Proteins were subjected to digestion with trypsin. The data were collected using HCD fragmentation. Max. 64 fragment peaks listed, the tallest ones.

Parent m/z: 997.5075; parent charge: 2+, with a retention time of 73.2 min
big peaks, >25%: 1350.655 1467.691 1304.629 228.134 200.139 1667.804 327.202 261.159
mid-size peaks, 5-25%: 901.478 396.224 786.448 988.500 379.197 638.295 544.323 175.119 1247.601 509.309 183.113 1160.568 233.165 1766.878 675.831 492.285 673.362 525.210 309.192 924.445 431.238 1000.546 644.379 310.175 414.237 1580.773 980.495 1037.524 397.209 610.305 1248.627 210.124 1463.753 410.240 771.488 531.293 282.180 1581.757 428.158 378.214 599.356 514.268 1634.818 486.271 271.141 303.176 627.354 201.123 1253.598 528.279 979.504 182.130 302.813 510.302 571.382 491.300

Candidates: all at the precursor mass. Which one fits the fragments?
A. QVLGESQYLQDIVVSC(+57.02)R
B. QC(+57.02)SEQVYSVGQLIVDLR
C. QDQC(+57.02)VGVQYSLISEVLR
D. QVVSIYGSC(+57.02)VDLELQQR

Result: D, QVVSIYGSC(+57.02)VDLELQQR. b and y ions with a match: 3 for A, 1 for B, 1 for C and 18 for D.

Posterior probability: 0.99
Fragment annotation: y1 175.119 | internal SI-18 183.113 | a2 200.139 | internal SI 201.123 | b2-18 210.124 | b2 228.134 | y2 303.176 | b3-18 309.192 | b3-17 310.175 | b3 327.202 | b4-18 396.224 | b4-17 397.209 | b4 414.237 | y3 431.238 | b5-18 509.309 | y4 544.323 | y5 673.362 | y6 786.448 | y7 901.478 | p-18^2 988.500 | y8 1000.546 | y9 1160.568 | y10 1247.601 | y11 1304.629 | y12 1467.691 | y13 1580.773 | y14 1667.804 | y15 1766.878